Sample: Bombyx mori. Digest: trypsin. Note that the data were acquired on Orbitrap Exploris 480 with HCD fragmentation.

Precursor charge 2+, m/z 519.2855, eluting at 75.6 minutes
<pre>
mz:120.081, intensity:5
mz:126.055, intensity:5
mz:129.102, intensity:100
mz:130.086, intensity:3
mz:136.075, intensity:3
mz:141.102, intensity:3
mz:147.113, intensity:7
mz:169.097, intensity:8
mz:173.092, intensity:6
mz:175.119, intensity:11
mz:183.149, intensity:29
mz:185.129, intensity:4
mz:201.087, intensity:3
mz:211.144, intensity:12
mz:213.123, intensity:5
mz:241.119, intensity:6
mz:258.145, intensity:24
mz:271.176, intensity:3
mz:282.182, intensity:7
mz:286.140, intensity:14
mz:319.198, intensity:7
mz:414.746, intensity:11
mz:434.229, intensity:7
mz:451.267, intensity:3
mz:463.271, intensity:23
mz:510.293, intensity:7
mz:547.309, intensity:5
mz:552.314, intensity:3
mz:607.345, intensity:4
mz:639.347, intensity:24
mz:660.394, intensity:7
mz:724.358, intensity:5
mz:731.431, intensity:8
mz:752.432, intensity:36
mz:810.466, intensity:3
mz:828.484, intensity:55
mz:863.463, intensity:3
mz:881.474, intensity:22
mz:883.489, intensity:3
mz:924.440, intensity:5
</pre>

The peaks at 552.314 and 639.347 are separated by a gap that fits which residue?
The gap equals 87.033 and corresponds to serine (S), which has a residue mass of 87.032.

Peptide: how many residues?
Residue count: 8.

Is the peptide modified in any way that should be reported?
The answer is yes: carbamidomethylation on the N-terminus.

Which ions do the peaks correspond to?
[(129.102, "a1+"), (752.432, "y6+"), (258.145, "a2+"), (639.347, "y5+"), (881.474, "y7+"), (286.140, "b2+"), (175.119, "y1+"), (451.267, "y3+"), (552.314, "y4+"), (271.176, "y2-NH3+"), (136.075, "immonium Y")]

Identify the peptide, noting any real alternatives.
(cam)-VEISTYLR (prob. 85%)

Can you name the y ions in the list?
y1, y3, y4, y5, y6 and y7.

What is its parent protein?
Vitellogenin (VG, Q27309), residues 661 to 668; it is shared, with other genes numbering 1.